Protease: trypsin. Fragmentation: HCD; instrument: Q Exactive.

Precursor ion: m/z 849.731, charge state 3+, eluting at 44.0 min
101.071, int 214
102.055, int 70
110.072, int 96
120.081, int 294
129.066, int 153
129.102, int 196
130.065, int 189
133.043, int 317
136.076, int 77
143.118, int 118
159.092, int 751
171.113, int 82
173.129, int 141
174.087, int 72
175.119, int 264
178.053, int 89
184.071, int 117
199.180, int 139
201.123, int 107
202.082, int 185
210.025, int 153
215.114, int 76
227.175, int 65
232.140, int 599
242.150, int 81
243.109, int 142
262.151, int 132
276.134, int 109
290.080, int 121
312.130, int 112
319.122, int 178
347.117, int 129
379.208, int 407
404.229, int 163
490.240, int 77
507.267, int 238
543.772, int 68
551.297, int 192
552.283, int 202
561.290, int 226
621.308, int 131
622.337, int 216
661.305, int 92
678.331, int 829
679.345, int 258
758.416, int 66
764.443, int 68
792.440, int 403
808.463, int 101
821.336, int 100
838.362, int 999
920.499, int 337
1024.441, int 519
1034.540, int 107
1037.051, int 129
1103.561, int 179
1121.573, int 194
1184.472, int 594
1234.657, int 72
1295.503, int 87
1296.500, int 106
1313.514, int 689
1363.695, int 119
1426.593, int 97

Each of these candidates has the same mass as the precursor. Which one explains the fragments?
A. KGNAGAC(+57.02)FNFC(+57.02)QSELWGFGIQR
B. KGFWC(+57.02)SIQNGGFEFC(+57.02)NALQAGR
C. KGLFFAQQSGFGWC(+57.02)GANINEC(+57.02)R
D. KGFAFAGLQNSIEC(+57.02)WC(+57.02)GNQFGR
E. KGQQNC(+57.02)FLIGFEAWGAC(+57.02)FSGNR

Result: D, KGFAFAGLQNSIEC(+57.02)WC(+57.02)GNQFGR. b and y ion matches: 1 for A, 2 for B, 3 for C, 21 for D and 1 for E.

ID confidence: 90%
Peak assignments:
175.119: y1
232.140: y2
379.208: y3
507.267: y4
621.308: y5
678.331: y6
838.362: y7
1024.441: y8
1184.472: y9
1313.514: y10
1426.593: y11
404.229: b4
551.297: b5
622.337: b6
792.440: b8
920.499: b9
1034.540: b10
1121.573: b11
561.290: b11++
1234.657: b12
1363.695: b13
215.114: y2-NH3
490.240: y4-NH3
661.305: y6-NH3
821.336: y7-NH3
1295.503: y10-H2O
1103.561: b11-H2O
552.283: b11-H2O++
764.443: a8
129.066: internal-AG
143.118: internal-GL-CO
171.113: internal-GL
173.129: internal-SI-CO
174.087: internal-NS-CO
184.071: internal-NS-H2O
201.123: internal-SI
202.082: internal-NS
242.150: internal-LQ
243.109: internal-QN
276.134: internal-QF
290.080: internal-EC(+57.02)
319.122: internal-C(+57.02)W-CO
347.117: internal-C(+57.02)W
101.071: Imm-Q
102.055: Imm-E
120.081: Imm-F
133.043: Imm-C(cam)
159.092: Imm-W
1296.500: y10-H2O isotope